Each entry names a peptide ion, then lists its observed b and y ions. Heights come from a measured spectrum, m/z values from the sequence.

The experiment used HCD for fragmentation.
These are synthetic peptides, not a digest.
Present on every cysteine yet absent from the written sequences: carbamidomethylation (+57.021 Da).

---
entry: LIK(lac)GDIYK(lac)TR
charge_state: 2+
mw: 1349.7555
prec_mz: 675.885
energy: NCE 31
ms2:
  175.1190: 999  # y1
  227.1754: 121  # b2
  276.1666: 161  # y2
  427.2915: 81  # b3
  438.2473: 45  # b7 2+
  476.2827: 77  # y3
  562.8010: 172  # y8 2+
  619.3430: 42  # y9 2+
  639.3461: 232  # y4
  752.4301: 202  # y5
  867.4570: 182  # y6
  924.4785: 663  # y7
  1075.6034: 9  # b8
  1124.5946: 437  # y8

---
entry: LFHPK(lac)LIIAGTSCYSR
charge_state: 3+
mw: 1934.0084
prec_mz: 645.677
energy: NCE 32
ms2:
  175.1190: 318  # y1
  213.1108: 339  # y3 2+
  262.1510: 155  # y2
  348.1974: 161  # b5 2+
  398.2187: 304  # b3
  404.7394: 171  # b6 2+
  425.2143: 145  # y3
  461.2815: 121  # b7 2+
  517.8235: 60  # b8 2+
  553.3420: 126  # b9 2+
  564.2793: 29  # y10 2+
  695.3875: 274  # b5
  808.4716: 999  # b6
  830.3461: 265  # y7
  921.5557: 945  # b7
  1034.6398: 260  # b8
  1105.6769: 80  # b9
  1162.6982: 23  # b10

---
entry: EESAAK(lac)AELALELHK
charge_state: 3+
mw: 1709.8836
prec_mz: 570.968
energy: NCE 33
ms2:
  147.1128: 970  # y1
  259.0925: 252  # b2
  284.1717: 355  # y2
  397.2558: 317  # y3
  412.2554: 259  # y7 2+
  612.3533: 374  # y10 2+
  639.3824: 619  # y5
  647.8719: 322  # y11 2+
  710.4196: 999  # y6
  823.5036: 680  # y7
  952.5462: 559  # y8
  1023.5833: 970  # y9

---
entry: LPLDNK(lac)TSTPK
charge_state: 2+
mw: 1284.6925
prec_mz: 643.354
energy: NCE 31
ms2:
  147.1128: 127  # y1
  211.1441: 288  # b2
  244.1656: 423  # y2
  324.2282: 17  # b3
  345.2133: 76  # y3
  427.7345: 20  # b7 2+
  432.2453: 39  # y4
  439.2551: 30  # b4
  471.2505: 11  # b8 2+
  533.2930: 77  # y5
  538.2852: 38  # y9 2+
  553.2980: 20  # b5
  586.8115: 999  # y10 2+
  733.4091: 44  # y6
  753.4141: 38  # b6
  847.4520: 87  # y7
  854.4618: 17  # b7
  962.4789: 318  # y8
  1042.5415: 17  # b9
  1075.5630: 298  # y9
  1172.6157: 80  # y10

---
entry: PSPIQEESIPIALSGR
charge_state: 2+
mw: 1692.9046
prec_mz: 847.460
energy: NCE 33
ms2:
  175.1190: 47  # y1
  185.0921: 134  # b2
  232.1404: 35  # y2
  282.1448: 46  # b3
  319.1725: 114  # y3
  395.2289: 103  # b4
  432.2565: 86  # y4
  503.2936: 109  # y5
  523.2875: 45  # b5
  616.3777: 19  # y6
  650.3488: 11  # y12 2+
  652.3301: 40  # b6
  713.4304: 999  # y7
  755.4172: 96  # y14 2+
  781.3727: 27  # b7
  798.9332: 27  # y15 2+
  826.5145: 152  # y8
  868.4047: 24  # b8
  913.5466: 332  # y9
  981.4888: 13  # b9
  1042.5891: 348  # y10
  1171.6317: 500  # y11
  1299.6903: 457  # y12
  1412.7744: 109  # y13
  1509.8271: 92  # y14

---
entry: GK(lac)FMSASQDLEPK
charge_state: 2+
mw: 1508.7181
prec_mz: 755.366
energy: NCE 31
ms2:
  147.1128: 218  # y1
  244.1656: 489  # y2
  258.1448: 999  # b2
  373.2082: 104  # y3
  405.2133: 372  # b3
  486.2922: 99  # y4
  536.2537: 17  # b4
  569.2659: 38  # b10 2+
  601.3192: 56  # y5
  623.2858: 14  # b5
  682.3135: 8  # b12 2+
  694.3229: 23  # b6
  726.8556: 4  # y12 2+
  729.3777: 45  # y6
  816.4098: 108  # y7
  887.4469: 100  # y8
  974.4789: 155  # y9
  1024.4404: 4  # b9
  1105.5194: 96  # y10
  1137.5245: 8  # b10
  1252.5878: 95  # y11

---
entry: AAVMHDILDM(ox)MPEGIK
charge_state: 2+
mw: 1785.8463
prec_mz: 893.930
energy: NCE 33
ms2:
  143.0815: 142  # b2
  147.1128: 457  # y1
  242.1499: 887  # b3
  260.1969: 290  # y2
  317.2183: 410  # y3
  373.1904: 121  # b4
  510.2493: 283  # b5
  543.3137: 999  # y5
  625.2762: 599  # b6
  674.3542: 177  # y6
  707.8389: 324  # y12 2+
  738.3604: 370  # b7
  821.3896: 309  # y7
  851.4444: 538  # b8
  936.4165: 287  # y8
  966.4713: 221  # b9
  1049.5006: 434  # y9
  1113.5067: 237  # b10
  1162.5846: 222  # y10
  1244.5472: 186  # b11
  1277.6116: 475  # y11
  1414.6705: 271  # y12
  1545.7109: 146  # y13

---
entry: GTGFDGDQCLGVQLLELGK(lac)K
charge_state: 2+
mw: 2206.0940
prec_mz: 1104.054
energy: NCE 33
ms2:
  147.1128: 334  # y1
  159.0764: 94  # b2
  347.2289: 281  # y2
  404.2504: 765  # y3
  517.3344: 563  # y4
  646.3770: 418  # y5
  759.4611: 452  # y6
  872.5452: 386  # y7
  1000.6037: 390  # y8
  1099.6721: 211  # y9
  1156.6936: 999  # y10
  1269.7777: 354  # y11
  1729.9153: 103  # y15

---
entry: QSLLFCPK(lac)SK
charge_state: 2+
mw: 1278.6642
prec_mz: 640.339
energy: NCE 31
ms2:
  147.1128: 161  # y1
  216.0979: 412  # b2
  234.1448: 130  # y2
  329.1819: 383  # b3
  434.2609: 80  # y3
  442.2660: 15  # b4
  531.3137: 999  # y4
  749.3651: 110  # b6
  838.4128: 21  # y6
  846.4178: 28  # b7
  1064.5809: 27  # y8

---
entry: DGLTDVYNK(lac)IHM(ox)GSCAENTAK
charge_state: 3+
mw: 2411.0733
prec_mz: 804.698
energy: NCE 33
ms2:
  147.1128: 517  # y1
  173.0557: 367  # b2
  218.1499: 425  # y2
  286.1397: 999  # b3
  319.1976: 280  # y3
  387.1874: 559  # b4
  433.2405: 459  # y4
  502.2144: 267  # b5
  562.2831: 179  # y5
  601.2828: 87  # b6
  633.3203: 146  # y6
  925.9060: 63  # b16 2+
  937.4044: 118  # y9
  1078.5051: 79  # b9
  1149.0305: 120  # y20 2+

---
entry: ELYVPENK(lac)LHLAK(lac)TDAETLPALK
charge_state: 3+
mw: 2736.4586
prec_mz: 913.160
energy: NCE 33
ms2:
  147.1128: 156  # y1
  243.1339: 929  # b2
  260.1969: 177  # y2
  331.2340: 41  # y3
  406.1973: 572  # b3
  428.2867: 999  # y4
  505.2657: 36  # b4
  541.3708: 72  # y5
  642.4185: 95  # y6
  771.4611: 61  # y7
  790.4381: 41  # y14 2+
  842.4982: 121  # y8
  957.5251: 64  # y9
  1004.0597: 53  # y17 2+
  1048.5310: 33  # b17 2+
  1058.5729: 111  # y10
  1068.5809: 35  # y18 2+
  1117.1073: 680  # y19 2+
  1166.6416: 94  # y20 2+
  1248.1732: 44  # y21 2+
  1258.6890: 97  # y11
  1329.7261: 187  # y12
  1442.8101: 112  # y13
  1579.8690: 153  # y14

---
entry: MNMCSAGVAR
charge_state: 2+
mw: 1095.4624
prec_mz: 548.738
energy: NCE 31
ms2:
  175.1190: 383  # y1
  246.0907: 839  # b2
  246.1561: 171  # y2
  345.2245: 57  # y3
  360.6765: 39  # y7 2+
  377.1312: 234  # b3
  402.2459: 294  # y4
  426.1967: 66  # y8 2+
  473.2831: 185  # y5
  537.1618: 27  # b4
  560.3151: 826  # y6
  720.3458: 999  # y7
  851.3862: 702  # y8
  965.4291: 206  # y9

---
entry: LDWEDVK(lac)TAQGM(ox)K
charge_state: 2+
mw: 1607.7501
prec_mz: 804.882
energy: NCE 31
ms2:
  147.1128: 742  # y1
  229.1183: 790  # b2
  294.1482: 169  # y2
  351.1697: 999  # y3
  415.1976: 280  # b3
  426.2182: 295  # y7 2+
  479.2282: 377  # y4
  530.2533: 21  # b8 2+
  544.2402: 306  # b4
  550.2654: 567  # y5
  597.7872: 77  # y10 2+
  651.3130: 654  # y6
  690.8268: 24  # y11 2+
  758.3356: 243  # b6
  851.4291: 728  # y7
  950.4976: 60  # y8
  958.4517: 33  # b7
  1059.4993: 71  # b8
  1065.5245: 351  # y9
  1194.5671: 178  # y10
  1380.6464: 26  # y11

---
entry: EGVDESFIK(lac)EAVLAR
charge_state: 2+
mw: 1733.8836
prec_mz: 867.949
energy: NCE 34
ms2:
  175.1190: 712  # y1
  187.0713: 328  # b2
  246.1561: 212  # y2
  286.1397: 86  # b3
  359.2401: 309  # y3
  401.1667: 76  # b4
  458.3085: 109  # y4
  529.3456: 458  # y5
  658.3882: 568  # y6
  764.3098: 66  # b7
  858.5043: 999  # y7
  971.5884: 845  # y8
  1118.6569: 559  # y9
  1205.6888: 817  # y10
  1334.7314: 284  # y11
  1376.6580: 170  # b12
  1449.7584: 362  # y12